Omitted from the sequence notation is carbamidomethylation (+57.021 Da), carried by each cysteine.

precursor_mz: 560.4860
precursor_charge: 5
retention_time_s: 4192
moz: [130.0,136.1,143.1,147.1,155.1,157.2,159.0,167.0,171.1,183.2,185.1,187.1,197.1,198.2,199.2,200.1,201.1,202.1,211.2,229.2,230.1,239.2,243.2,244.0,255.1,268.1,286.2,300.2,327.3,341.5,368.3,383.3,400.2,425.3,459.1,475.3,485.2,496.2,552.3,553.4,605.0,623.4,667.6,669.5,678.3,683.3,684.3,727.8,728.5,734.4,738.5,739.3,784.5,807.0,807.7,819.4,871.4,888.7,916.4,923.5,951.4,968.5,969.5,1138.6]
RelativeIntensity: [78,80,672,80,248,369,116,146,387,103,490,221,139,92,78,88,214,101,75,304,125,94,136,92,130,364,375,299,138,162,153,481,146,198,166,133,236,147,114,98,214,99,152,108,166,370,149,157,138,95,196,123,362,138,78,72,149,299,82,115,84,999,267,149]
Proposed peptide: AVIPGFVDSHAHLVFAGDRSEEFAAR
Estimated probability: 0.90
Other possibilities: none in contention
Precursor error: +0.0 ppm; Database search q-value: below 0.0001; Species: Mycolicibacterium smegmatis
What each peak is: 143.1: a2, 157.2: y1-H2O, 171.1: b2, 229.2: y2-NH3, 300.2: y3-NH3, 605.0: y11^2+, 667.6: y18^3+, 678.3: y12^2+, 727.8: y13^2+, 784.5: y14^2+, 807.0: y22^3+, 888.7: y16^2+

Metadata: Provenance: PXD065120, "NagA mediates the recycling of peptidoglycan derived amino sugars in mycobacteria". The sample comes from Mycolicibacterium smegmatis. Sample conditions: material: whole cells; medium: Middlebrook 7H9; time: mid-exponential phase (OD600 0.8); genotype: nagA deletion mutant. For digestion, trypsin was used. Tandem mass spectra were obtained on Orbitrap Fusion. The fragment scans are low resolution (about ±0.5 m/z).